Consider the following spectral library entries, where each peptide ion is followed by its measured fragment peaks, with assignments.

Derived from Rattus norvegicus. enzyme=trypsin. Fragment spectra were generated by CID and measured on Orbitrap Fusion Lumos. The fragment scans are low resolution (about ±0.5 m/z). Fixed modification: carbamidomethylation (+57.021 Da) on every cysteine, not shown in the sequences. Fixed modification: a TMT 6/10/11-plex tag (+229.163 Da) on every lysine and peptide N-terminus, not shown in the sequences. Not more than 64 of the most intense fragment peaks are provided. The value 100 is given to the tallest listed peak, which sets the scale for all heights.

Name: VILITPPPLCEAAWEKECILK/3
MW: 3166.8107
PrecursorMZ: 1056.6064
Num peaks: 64
329.1 4 b1+
442.3 9 b2+
489.2 2 y2+
555.4 12 b3+
556.5 4 b3+ M+1
625.2 3
657.3 4
668.5 16 b4+
669.5 3 b4+ M+1
725.5 4
751.5 3 b5-H2O+
762.6 2
769.5 22 b5+
770.4 4 b5+ M+1
782.5 2 y8++
818.1 3 y9++
853.6 5 y10++
873.4 2
917.9 2 y11++
925.9 2
949.7 2
998.3 3 y12++
1013.4 2
1022.8 2
1026.0 3
1030.4 6
1036.3 2
1037.3 2
1042.3 3
1066.1 2
1103.0 5 y14++
1103.6 2
1117.8 2
1121.2 3
1136.5 2
1143.4 3
1146.9 2
1151.9 15 y15++
1164.4 3
1189.8 5
1190.5 2
1191.4 2
1197.8 2
1200.4 100 y16++
1201.4 4
1203.6 4 b17++
1220.7 3
1238.6 2
1242.3 2
1248.9 2
1250.9 45 y17++
1251.8 3
1260.4 2
1307.4 13 y18++
1340.6 2
1360.0 2
1361.8 2
1364.0 11 y19++
1377.9 2 y7+
1397.5 2
1420.7 14 y20++
1421.5 3
1506.0 5
1565.2 2
Probability: 99%